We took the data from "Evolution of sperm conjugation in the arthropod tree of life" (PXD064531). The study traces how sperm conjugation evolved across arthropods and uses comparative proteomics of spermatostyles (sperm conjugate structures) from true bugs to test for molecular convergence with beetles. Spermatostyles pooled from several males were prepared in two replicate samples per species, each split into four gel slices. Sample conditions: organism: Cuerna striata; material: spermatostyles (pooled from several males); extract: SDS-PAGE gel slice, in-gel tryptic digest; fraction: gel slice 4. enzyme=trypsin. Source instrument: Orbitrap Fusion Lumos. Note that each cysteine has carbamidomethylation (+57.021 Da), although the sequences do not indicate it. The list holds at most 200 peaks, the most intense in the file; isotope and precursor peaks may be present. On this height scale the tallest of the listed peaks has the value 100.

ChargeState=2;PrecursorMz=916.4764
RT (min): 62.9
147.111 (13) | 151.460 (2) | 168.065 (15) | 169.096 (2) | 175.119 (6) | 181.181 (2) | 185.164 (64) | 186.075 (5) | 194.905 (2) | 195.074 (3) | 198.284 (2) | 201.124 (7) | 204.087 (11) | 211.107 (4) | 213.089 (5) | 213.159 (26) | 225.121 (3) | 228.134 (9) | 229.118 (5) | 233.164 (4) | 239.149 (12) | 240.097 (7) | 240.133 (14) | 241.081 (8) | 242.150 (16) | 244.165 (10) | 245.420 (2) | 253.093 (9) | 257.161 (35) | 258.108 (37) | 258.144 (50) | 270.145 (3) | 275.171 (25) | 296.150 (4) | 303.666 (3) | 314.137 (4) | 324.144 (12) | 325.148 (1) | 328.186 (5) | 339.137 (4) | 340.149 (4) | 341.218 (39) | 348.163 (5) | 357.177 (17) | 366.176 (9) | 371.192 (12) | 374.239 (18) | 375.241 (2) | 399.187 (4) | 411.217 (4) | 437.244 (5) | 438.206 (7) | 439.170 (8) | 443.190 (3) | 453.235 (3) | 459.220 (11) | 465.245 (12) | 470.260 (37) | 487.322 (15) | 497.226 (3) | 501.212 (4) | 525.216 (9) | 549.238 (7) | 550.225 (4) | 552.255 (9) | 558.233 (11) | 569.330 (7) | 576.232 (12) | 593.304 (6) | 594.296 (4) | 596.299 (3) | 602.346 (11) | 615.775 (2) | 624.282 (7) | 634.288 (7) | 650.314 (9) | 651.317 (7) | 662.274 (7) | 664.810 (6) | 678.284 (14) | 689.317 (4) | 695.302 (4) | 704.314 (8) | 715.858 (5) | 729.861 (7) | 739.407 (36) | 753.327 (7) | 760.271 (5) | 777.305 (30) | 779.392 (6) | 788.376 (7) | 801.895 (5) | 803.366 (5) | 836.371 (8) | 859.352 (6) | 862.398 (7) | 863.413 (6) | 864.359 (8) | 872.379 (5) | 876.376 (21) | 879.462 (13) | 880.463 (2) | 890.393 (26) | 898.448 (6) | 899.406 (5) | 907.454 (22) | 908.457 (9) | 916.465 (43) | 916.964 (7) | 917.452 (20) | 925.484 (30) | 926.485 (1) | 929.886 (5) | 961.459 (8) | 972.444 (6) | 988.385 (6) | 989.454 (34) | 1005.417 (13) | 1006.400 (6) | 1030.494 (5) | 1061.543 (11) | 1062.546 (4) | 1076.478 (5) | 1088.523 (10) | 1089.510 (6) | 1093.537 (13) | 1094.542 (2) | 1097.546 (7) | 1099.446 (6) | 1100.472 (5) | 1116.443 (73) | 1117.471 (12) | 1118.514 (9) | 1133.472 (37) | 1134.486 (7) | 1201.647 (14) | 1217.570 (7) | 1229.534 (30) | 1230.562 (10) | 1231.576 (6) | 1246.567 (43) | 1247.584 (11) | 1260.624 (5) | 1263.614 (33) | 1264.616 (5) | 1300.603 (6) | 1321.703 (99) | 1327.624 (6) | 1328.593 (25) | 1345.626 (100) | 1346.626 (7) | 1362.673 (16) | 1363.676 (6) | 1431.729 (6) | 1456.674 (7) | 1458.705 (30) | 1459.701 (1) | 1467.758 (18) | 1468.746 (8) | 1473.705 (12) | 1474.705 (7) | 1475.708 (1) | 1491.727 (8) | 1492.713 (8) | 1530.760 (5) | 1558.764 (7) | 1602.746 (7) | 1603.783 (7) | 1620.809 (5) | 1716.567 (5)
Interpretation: VIQEVSNHWHDLVQK, probability 0.99
Modified residues: none
Calculated mass: 1830.9377 Da
Mass error: +0.3 ppm
Share of listed intensity explained: 42%
From protein: Inorganic pyrophosphatase (g.23626, A0A1B6EPR7)
Order not shown by the fragments: V1-I2, S6-H8
Peak identities:
  147.11 y1
  185.16 a2
  213.16 b2
  257.16 y2-H2O
  258.14 y2-NH3
  275.17 y2
  328.19 int. DLV
  341.22 b3
  357.18 int. QEV
  366.18 int. HDL
  371.19 int. IQE
  374.24 y3
  375.24 y3 isotope
  438.21 int. VSNH
  439.17 int. WHD
  453.24 b4-NH3
  465.25 int. HDLV
  470.26 b4
  487.32 y4
  525.22 int. SNHW
  552.26 int. WHDL
  569.33 b5
  576.23 int. HWHD
  602.35 y5
  664.81 b11-NH3++
  729.86 b12++
  739.41 y6
  779.39 b13++
  879.46 a8
  880.46 a8 isotope
  907.45 b8
  908.46 b8 isotope
  925.48 y7
  926.49 y7 isotope
  1093.54 b9
  1094.54 b9 isotope
  1263.61 y10
  1264.62 y10 isotope
  1327.62 b11-H2O
  1328.59 b11-NH3
  1345.63 b11
  1346.63 b11 isotope
  1362.67 y11
  1363.68 y11 isotope
  1458.71 b12
  1459.70 b12 isotope
  1473.71 y12-H2O
  1474.71 y12-H2O isotope
  1475.71 y12-H2O 2nd isotope
  1491.73 y12
  1602.75 y13-NH3